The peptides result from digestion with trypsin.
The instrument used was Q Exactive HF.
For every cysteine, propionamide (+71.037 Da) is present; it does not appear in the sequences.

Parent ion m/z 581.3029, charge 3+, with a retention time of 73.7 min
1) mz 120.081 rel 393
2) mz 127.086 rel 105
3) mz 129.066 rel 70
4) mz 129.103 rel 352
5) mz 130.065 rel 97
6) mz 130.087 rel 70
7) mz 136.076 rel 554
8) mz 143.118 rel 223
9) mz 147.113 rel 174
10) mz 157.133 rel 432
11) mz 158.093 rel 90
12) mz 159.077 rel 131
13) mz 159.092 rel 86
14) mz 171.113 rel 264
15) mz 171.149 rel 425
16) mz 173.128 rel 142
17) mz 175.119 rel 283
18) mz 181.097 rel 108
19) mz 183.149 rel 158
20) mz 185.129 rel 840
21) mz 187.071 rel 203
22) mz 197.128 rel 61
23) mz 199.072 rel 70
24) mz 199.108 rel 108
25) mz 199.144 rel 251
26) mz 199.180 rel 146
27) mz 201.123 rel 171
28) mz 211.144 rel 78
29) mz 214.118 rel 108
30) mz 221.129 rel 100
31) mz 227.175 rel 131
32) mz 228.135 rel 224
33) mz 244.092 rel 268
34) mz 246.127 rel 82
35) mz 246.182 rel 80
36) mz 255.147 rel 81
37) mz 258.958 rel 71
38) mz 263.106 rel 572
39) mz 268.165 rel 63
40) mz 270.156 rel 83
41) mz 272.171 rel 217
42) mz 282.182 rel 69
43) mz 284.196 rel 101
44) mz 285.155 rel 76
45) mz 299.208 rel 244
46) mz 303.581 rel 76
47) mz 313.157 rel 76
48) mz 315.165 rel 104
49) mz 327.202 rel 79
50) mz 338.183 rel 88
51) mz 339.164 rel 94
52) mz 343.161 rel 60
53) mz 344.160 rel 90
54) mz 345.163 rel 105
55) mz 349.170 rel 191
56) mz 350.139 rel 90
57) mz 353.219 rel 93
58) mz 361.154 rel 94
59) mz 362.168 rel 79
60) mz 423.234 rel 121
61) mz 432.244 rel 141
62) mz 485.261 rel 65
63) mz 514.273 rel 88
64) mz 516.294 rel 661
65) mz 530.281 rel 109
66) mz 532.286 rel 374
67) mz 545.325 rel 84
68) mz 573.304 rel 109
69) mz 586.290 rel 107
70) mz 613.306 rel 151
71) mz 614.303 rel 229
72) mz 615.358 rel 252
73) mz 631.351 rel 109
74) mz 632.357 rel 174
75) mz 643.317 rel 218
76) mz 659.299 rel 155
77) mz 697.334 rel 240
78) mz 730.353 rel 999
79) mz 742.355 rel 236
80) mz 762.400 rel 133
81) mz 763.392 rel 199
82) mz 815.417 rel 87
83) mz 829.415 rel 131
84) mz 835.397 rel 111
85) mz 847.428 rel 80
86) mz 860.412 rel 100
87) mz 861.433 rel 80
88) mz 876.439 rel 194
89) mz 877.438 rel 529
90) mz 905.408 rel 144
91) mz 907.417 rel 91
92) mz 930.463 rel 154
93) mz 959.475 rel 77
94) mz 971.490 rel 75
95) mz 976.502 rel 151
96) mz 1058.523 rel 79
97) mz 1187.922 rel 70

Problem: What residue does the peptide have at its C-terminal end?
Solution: The residue is arginine (R).

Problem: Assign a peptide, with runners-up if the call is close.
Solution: VVPLGSMQTVSGYTFR (0.99)

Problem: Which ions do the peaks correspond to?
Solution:
120.081: immonium F
136.076: immonium Y
158.093: y1-NH3
171.149: a2
175.119: y1
199.144: b2
268.165: int PLG
313.157: y5-H2O^2
361.154: int MQT
423.234: y3
586.290: y4
643.317: y5
730.353: y6
829.415: y7
930.463: y8
1058.523: y9

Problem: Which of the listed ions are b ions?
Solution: b2.

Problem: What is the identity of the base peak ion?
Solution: m/z 730.353 corresponds to y6, i.e. the last 6 residues (SGYTFR), charge 1+.